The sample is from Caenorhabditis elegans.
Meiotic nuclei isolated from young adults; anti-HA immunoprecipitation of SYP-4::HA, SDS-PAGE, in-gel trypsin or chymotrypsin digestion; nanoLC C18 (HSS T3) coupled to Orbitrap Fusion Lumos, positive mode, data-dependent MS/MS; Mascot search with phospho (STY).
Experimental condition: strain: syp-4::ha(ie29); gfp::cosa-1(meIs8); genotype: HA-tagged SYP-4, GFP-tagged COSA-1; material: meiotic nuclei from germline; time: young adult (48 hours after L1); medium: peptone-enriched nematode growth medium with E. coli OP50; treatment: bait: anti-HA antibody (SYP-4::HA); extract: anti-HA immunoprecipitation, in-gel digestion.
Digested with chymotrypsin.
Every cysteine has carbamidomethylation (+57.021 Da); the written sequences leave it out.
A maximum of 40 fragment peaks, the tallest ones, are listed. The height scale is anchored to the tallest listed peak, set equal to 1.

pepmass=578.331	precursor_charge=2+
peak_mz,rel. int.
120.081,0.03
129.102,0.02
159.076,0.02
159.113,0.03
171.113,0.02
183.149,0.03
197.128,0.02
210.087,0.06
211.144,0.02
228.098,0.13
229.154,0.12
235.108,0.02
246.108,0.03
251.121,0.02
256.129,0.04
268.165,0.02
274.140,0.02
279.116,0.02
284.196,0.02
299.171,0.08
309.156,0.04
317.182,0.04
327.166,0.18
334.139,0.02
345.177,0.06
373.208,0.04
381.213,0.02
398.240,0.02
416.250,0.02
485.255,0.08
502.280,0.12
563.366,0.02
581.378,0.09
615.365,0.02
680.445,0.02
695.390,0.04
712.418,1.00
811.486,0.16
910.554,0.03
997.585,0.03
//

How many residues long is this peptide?
11 residues.

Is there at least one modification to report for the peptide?
No.

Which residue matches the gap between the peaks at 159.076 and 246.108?
The residue matching the gap of 87.032 is serine (S), residue mass 87.032.

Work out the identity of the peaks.
m/z 159.076: b2
m/z 183.149: internal PL-CO
m/z 197.128: internal VP
m/z 211.144: internal PL
m/z 228.098: b3-H2O
m/z 246.108: b3
m/z 256.129: internal SSV-H2O
m/z 274.140: internal SSV
m/z 317.182: a4
m/z 327.166: b4-H2O
m/z 345.177: b4
m/z 373.208: internal SSVV
m/z 485.255: y4-NH3
m/z 502.280: y4
m/z 563.366: internal PLPVR
m/z 615.365: y5
m/z 695.390: y6-NH3
m/z 712.418: y6
m/z 811.486: y7
m/z 910.554: y8
m/z 997.585: y9

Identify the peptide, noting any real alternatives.
1) ASSVVPLPVRM - 99%

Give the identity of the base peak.
The ion observed at m/z 712.418 is y6. It represents the last 6 residues (PLPVRM), charge 1+.